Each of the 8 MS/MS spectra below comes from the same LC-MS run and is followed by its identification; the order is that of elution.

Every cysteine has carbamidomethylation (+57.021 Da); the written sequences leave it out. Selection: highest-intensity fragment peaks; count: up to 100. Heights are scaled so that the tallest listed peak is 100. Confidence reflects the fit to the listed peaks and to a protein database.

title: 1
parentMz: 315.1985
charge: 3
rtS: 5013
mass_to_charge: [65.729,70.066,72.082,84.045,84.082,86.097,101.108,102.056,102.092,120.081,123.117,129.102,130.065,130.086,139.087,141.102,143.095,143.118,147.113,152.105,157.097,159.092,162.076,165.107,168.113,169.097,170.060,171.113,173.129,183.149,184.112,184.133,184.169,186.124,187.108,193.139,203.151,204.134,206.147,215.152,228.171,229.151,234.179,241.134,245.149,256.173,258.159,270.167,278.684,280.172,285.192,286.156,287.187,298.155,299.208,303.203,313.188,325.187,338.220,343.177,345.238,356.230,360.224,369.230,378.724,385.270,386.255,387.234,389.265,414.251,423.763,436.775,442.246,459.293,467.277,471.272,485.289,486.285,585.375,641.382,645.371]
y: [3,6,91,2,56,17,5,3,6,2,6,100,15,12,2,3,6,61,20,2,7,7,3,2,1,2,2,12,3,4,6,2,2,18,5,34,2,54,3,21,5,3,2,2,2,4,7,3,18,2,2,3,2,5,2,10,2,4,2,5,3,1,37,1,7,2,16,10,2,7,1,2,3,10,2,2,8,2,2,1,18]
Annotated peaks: 72.082 Imm-V; 84.082 Imm-K-NH3; 101.108 Imm-K; 129.102 y1-H2O; 130.086 y1-NH3; 141.102 b3-H2O(2+); 143.118 a2; 147.113 y1; 152.105 y3(2+); 157.097 VG internal; 159.092 Imm-W; 171.113 b2; 186.124 y2-H2O; 187.108 y2-NH3; 204.134 y2; 228.171 VK internal; 258.159 WV-CO internal; 285.192 y3-H2O; 286.156 WV internal; 299.208 b3; 303.203 y3; 313.188 VGVG internal; 343.177 WVG internal; 360.224 y4; 378.724 y7-NH3(2+); 387.234 y7(2+); 414.251 VKW internal; 436.775 y8(2+); 442.246 WVGV internal; 459.293 y5; 467.277 b4-H2O; 471.272 KWVG internal; 485.289 b4; 641.382 b6; 645.371 y6
Proposed peptides:
1. AVKWVGVGK, 0.90

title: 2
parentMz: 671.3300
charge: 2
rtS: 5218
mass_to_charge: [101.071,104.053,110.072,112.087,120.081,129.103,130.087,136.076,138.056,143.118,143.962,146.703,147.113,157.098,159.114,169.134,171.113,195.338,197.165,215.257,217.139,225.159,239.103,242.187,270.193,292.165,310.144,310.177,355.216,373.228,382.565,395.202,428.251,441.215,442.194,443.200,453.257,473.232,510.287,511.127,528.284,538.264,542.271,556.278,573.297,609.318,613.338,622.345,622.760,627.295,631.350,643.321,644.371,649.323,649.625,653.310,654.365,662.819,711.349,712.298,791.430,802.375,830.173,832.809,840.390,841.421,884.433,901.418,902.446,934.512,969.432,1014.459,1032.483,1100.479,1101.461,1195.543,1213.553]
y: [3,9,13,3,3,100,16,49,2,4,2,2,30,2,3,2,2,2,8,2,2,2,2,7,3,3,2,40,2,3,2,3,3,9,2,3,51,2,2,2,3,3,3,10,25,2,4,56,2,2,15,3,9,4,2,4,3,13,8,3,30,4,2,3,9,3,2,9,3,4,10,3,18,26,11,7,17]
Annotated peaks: 104.053 Imm-M; 129.103 y1-H2O; 130.087 y1-NH3; 136.076 Imm-Y; 147.113 y1; 225.159 b2-NH3; 242.187 b2; 292.165 y2-H2O; 310.177 y2; 355.216 b3-H2O; 373.228 b3; 441.215 y3; 662.819 prec-NH3(2+); 711.349 y6; 802.375 b7; 840.390 y7; 969.432 y8; 1032.483 b9; 1100.479 y9; 1195.543 b10; 1213.553 y10
Proposed peptides:
1. KLMEEGNVMYK, 0.99

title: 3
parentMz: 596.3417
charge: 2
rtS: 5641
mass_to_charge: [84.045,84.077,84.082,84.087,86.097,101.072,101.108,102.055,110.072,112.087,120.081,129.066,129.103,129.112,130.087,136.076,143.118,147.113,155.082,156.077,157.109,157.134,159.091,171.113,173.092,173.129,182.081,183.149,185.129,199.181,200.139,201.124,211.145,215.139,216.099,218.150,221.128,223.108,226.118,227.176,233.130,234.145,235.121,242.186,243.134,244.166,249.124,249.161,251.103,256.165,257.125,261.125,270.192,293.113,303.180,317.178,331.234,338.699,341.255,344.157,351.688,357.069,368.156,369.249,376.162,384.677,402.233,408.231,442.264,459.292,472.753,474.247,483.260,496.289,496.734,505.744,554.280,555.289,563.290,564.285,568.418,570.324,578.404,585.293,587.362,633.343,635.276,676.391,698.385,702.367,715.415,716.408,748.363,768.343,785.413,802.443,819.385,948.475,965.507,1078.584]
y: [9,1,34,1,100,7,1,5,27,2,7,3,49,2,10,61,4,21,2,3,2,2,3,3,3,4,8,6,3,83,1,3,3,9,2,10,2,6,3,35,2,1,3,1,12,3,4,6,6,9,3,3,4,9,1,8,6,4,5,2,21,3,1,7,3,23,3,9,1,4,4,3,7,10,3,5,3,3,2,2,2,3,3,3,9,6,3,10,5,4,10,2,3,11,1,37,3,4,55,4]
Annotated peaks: 84.045 Imm-Q-NH3; 84.082 Imm-K-NH3; 86.097 Imm-L/I; 101.072 Imm-Q; 101.108 Imm-K; 129.103 y1-H2O; 130.087 y1-NH3; 136.076 Imm-Y; 147.113 y1; 157.134 LA-CO internal; 185.129 LA internal; 199.181 a2; 200.139 y2-H2O; 201.124 y2-NH3; 216.099 SQ internal; 218.150 y2; 223.108 YS-CO internal; 227.176 b2; 251.103 YS internal; 257.125 QQ internal; 331.234 y3; 344.157 SQQ internal; 442.264 y4-NH3; 459.292 y4; 474.247 y8-H2O(2+); 483.260 y8(2+); 570.324 y5-NH3; 698.385 y6-NH3; 715.415 y6; 785.413 y7-NH3; 802.443 y7; 948.475 y8-NH3; 965.507 y8; 1078.584 y9
Proposed peptides:
1. LLYSQQQLAK, 0.99

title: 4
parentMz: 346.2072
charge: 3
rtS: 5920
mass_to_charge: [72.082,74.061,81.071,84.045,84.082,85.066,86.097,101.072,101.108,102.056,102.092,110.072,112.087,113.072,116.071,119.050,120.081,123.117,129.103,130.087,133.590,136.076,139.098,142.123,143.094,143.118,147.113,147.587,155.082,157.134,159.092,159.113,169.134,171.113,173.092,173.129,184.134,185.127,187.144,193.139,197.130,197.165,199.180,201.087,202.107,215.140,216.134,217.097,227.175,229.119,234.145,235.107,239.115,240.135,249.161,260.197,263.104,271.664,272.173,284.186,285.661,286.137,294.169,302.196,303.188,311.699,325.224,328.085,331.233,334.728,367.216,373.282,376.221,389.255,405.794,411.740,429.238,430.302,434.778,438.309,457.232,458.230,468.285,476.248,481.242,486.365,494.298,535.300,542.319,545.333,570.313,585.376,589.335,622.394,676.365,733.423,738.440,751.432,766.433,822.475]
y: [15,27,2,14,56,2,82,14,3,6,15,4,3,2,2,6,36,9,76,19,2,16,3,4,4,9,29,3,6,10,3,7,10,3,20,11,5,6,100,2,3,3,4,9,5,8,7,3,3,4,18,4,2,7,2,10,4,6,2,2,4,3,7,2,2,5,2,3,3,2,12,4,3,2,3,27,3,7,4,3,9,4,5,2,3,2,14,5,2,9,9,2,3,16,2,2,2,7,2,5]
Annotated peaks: 74.061 y1(2+); 84.045 Imm-E-H2O; 84.082 Imm-K-NH3; 86.097 Imm-L/I; 101.108 Imm-K; 102.056 Imm-E; 120.081 Imm-F; 129.103 y1-H2O; 130.087 y1-NH3; 147.113 y1; 157.134 LA-CO internal; 173.092 AE-CO internal; 185.127 LA internal; 187.144 a2; 197.130 b2-H2O; 201.087 AE internal; 215.140 b2; 216.134 y2-H2O; 234.145 y2; 303.188 y5-NH3(2+); 311.699 y5(2+); 367.216 y6-H2O(2+); 376.221 y6(2+); 389.255 KFL internal; 411.740 y7(2+); 468.285 y8(2+); 476.248 AEKF internal; 494.298 y4; 622.394 y5; 733.423 y6-H2O; 751.432 y6; 822.475 y7
Proposed peptides:
1. TLAEKFLSK, 0.99

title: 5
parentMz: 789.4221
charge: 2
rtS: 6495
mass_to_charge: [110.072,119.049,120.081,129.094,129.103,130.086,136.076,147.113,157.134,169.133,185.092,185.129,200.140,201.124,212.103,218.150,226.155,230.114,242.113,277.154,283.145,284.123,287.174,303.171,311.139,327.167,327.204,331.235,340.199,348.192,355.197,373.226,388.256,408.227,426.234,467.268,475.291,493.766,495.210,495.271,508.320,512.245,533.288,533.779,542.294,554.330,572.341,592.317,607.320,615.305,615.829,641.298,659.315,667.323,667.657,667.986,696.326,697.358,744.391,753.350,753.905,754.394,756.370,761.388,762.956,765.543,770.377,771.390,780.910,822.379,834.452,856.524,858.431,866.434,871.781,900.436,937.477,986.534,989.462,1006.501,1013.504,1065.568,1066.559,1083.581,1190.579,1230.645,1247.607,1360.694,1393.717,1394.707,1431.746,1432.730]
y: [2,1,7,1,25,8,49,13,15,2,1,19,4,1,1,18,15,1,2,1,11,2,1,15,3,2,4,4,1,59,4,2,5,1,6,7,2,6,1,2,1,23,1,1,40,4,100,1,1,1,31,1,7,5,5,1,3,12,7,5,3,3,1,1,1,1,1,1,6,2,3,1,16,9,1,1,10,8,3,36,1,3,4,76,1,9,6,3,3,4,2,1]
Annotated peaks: 120.081 Imm-F; 129.103 y1-H2O; 130.086 y1-NH3; 136.076 Imm-Y; 147.113 y1; 157.134 a2; 185.092 PS internal; 185.129 b2; 200.140 y2-H2O; 201.124 y2-NH3; 218.150 y2; 226.155 PK internal; 242.113 PSG internal; 277.154 LY internal; 283.145 YF-CO internal; 311.139 YF internal; 331.235 y3; 340.199 PKN internal; 348.192 b3; 355.197 PSGL internal; 373.226 FPK internal; 388.256 y4; 426.234 PSGLA internal; 475.291 y5; 493.766 y10(2+); 512.245 PKNGD internal; 533.288 y11-H2O(2+); 533.779 y11-NH3(2+); 542.294 y11(2+); 554.330 y6-H2O; 572.341 y6; 592.317 b5; 607.320 y12-NH3(2+); 615.305 b12-H2O(2+); 615.829 y12(2+); 697.358 y13(2+); 744.391 y8; 753.905 y14(2+); 780.910 prec-NH3(2+); 834.452 b7; 858.431 y9; 986.534 y10; 1006.501 b9; 1065.568 y11-H2O; 1066.559 y11-NH3; 1083.581 y11; 1190.579 b11; 1230.645 y12; 1247.607 b12; 1360.694 b13; 1393.717 y13
Proposed peptides:
1. ALYFPKNGDPSGLAK, 0.99

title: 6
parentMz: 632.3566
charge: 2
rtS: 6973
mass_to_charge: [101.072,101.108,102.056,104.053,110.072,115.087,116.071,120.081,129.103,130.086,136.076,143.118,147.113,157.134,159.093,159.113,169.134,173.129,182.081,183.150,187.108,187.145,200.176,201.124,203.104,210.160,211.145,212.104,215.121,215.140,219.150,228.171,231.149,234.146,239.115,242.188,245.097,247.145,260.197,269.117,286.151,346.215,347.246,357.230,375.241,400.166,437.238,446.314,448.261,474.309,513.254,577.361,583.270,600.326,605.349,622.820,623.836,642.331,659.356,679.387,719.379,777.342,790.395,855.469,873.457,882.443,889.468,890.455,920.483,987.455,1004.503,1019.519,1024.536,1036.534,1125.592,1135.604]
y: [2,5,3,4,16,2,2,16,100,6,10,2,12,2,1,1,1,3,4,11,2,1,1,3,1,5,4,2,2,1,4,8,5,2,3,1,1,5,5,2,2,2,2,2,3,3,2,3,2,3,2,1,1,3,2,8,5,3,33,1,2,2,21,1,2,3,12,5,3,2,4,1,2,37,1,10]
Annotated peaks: 101.108 a1; 104.053 Imm-M; 120.081 Imm-F; 129.103 y1-H2O; 130.086 y1-NH3; 147.113 y1; 200.176 a2; 210.160 b2-H2O; 211.145 b2-NH3; 212.104 PN internal; 219.150 VF-CO internal; 228.171 b2; 242.188 y2-H2O; 247.145 VF internal; 260.197 y2; 346.215 VFV internal; 347.246 a3; 357.230 b3-H2O; 375.241 b3; 400.166 MPNG internal; 437.238 b8(2+); 446.314 a4; 448.261 y4; 474.309 b4; 513.254 PNGML internal; 605.349 b5; 623.836 prec-NH3(2+); 642.331 y6-NH3; 659.356 y6; 790.395 y7; 873.457 b8; 889.468 y8; 1004.503 b9; 1036.534 y9; 1135.604 y10
Proposed peptides:
1. KVFVMPNGMLK, 0.99

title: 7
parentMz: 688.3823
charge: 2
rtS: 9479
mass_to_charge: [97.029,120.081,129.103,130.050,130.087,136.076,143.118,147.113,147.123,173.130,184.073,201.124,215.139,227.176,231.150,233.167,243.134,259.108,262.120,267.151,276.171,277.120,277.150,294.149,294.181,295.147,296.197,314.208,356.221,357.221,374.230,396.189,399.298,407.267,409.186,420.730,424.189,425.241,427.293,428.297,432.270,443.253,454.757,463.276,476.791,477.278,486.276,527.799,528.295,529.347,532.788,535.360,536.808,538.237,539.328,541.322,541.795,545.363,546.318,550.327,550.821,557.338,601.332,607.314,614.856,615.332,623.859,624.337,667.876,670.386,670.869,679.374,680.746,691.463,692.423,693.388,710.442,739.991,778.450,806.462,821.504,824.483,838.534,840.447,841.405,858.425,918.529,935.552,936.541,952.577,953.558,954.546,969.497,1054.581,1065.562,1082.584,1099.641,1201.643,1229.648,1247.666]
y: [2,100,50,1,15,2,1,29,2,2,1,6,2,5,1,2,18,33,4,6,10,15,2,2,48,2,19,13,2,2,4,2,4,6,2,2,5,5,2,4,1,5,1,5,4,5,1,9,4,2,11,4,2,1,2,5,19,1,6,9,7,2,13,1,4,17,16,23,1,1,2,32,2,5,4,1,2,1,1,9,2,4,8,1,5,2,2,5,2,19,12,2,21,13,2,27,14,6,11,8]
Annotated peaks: 120.081 Imm-F; 129.103 y1-H2O; 130.050 b1; 130.087 y1-NH3; 147.113 y1; 259.108 b2-H2O; 262.120 FN internal; 267.151 FF-CO internal; 276.171 y2-H2O; 277.120 b2; 294.181 y2; 295.147 FF internal; 396.189 a3; 407.267 y3; 409.186 FFN internal; 424.189 b3; 432.270 FRK internal; 476.791 y7(2+); 532.788 b8-H2O(2+); 535.360 y4; 538.237 b4; 541.795 b8(2+); 546.318 NFRK internal; 550.327 y8(2+); 615.332 b9(2+); 623.859 y9(2+); 679.374 prec-H2O(2+); 691.463 y5; 821.504 y6-NH3; 838.534 y6; 841.405 b6; 935.552 y7-NH3; 952.577 y7; 969.497 b7; 1054.581 a8; 1065.562 b8-NH3; 1082.584 b8; 1099.641 y8; 1229.648 b9
Proposed peptides:
1. [Acetyl]-SFFNFRKIFK, 0.99

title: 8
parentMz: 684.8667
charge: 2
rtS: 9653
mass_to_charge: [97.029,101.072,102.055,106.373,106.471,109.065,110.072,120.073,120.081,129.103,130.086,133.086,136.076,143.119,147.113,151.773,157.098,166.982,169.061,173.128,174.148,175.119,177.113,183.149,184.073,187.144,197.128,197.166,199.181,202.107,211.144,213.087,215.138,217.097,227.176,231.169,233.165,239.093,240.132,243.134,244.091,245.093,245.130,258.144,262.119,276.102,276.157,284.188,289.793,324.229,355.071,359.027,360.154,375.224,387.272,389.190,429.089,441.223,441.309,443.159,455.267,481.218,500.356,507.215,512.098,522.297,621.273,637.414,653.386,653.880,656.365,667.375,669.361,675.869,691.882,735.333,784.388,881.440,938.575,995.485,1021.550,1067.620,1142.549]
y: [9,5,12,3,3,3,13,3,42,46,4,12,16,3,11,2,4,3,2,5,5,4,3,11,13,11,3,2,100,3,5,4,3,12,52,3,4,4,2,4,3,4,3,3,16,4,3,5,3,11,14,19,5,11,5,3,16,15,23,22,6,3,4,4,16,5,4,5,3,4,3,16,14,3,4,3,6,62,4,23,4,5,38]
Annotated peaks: 102.055 Imm-E; 120.081 Imm-F; 129.103 y1-H2O; 130.086 y1-NH3; 147.113 y1; 199.181 a2; 213.087 PD internal; 227.176 b2; 258.144 y2-H2O; 262.119 FN internal; 276.157 y2; 360.154 PDF internal; 375.224 y3; 441.223 y7(2+); 522.297 y4; 669.361 y5; 735.333 PDFFVE internal; 784.388 y6; 881.440 y7; 995.485 y8; 1142.549 y9
Proposed peptides:
1. IIFNPDFFVEK, 0.99

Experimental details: Sample species: Homo sapiens. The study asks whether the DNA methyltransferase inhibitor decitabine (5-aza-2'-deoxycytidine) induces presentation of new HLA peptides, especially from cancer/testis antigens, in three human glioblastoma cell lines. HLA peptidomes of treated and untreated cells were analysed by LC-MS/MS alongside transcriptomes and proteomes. Conditions of this sample: material: glioblastoma cell line cells. Acquired with HCD fragmentation.